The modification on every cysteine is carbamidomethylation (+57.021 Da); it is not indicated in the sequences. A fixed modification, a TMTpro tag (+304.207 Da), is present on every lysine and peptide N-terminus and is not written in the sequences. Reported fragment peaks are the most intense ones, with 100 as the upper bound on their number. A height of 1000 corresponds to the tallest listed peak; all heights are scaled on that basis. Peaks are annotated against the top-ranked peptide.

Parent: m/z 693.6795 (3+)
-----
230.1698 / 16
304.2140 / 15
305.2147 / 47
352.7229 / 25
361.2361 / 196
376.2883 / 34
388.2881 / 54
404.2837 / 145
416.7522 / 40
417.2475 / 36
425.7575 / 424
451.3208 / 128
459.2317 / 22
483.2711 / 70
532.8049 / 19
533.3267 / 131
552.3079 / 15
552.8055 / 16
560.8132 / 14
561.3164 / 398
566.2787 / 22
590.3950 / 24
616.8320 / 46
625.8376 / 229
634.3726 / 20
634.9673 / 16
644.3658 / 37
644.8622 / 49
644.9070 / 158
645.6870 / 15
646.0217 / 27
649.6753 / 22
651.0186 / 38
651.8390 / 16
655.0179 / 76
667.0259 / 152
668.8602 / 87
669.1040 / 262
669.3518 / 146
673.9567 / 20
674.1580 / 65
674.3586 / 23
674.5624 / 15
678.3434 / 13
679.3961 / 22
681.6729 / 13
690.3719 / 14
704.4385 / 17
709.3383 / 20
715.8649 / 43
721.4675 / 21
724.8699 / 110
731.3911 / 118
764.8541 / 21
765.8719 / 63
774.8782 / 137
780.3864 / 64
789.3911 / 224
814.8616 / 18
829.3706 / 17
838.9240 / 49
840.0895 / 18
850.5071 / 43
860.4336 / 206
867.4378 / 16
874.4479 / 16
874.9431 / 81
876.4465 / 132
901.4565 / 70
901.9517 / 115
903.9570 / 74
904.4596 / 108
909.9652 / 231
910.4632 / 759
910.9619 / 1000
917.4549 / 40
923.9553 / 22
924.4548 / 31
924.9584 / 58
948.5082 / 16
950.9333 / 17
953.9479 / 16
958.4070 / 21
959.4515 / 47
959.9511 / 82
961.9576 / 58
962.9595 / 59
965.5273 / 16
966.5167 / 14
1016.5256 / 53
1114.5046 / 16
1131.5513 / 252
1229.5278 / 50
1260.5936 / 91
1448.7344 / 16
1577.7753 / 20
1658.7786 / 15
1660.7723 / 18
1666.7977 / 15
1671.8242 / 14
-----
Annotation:
| m/z | ion |
|---|---|
| 304.21 | y2++ |
| 305.21 | whole tag |
| 352.72 | y3-NH3++ |
| 361.24 | y3++ |
| 376.29 | a1 |
| 404.28 | b1 |
| 416.75 | y4-H2O++ |
| 417.25 | y4-NH3++ |
| 425.76 | y4++ |
| 451.32 | y1 |
| 483.27 | y5++ |
| 532.80 | y6++ |
| 533.33 | b2 |
| 552.31 | y7-H2O++ |
| 552.81 | y7-NH3++ |
| 561.32 | y7++ |
| 590.40 | y2-NH3 |
| 616.83 | y8-H2O++ |
| 625.84 | y8++ |
| 634.37 | a3 |
| 704.44 | y3-NH3 |
| 709.34 | y9++ |
| 721.47 | y3 |
| 724.87 | y10-H3PO4++ |
| 731.39 | b4-H3PO4 |
| 764.85 | y10-H2O++ |
| 765.87 | b11-H3PO4++ |
| 789.39 | y11-H3PO4++ |
| 814.86 | b11++ |
| 829.37 | b4 |
| 850.51 | y4 |
| 860.43 | b5-H3PO4 |
| 917.45 | b6-H3PO4 |
| 948.51 | y5-NH3 |
| 958.41 | b5 |
| 965.53 | y5 |
| 1016.53 | b7-H3PO4 |
| 1114.50 | b7 |
| 1131.55 | b8-H3PO4 |
| 1229.53 | b8 |
| 1260.59 | b9-H3PO4 |
| 1448.73 | y10-H3PO4 |
| 1577.78 | y11-H3PO4 |
Putative peptide: VEES[Phospho]EGVDENRK [confident, 99%]
Modified residues: phosphorylation on S4 | Chemical formula: C71[13C]14H142N19[15N]4O34P | Error: -0.6 ppm | Share of listed intensity explained: 42% | Bond coverage: 11 of 11 | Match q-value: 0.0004 | From protein: Copper-transporting ATPase (PF3D7_0904900, Q8I3A0) | Residues: 284-295 | Taxon: Plasmodium falciparum | Neutral mass: 2078.017 Da

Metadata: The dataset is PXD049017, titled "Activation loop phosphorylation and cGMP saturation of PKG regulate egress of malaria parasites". Source organism: Plasmodium falciparum 3D7. Recorded for this sample: strain: 3D7; material: schizonts; treatment: compound 2 for 2 h then washout for 15 min; extract: phosphopeptides (SMOAC TiO2 and Fe-NTA), high pH reversed-phase fraction; tmt mix: PKG-GFP control, pkg T695A and pkg T695E lines (rapamycin treated), 3 biological x 2 technical replicates; fraction: 4. The digesting enzyme was trypsin. Fragmentation by CID; spectra measured on Orbitrap Eclipse.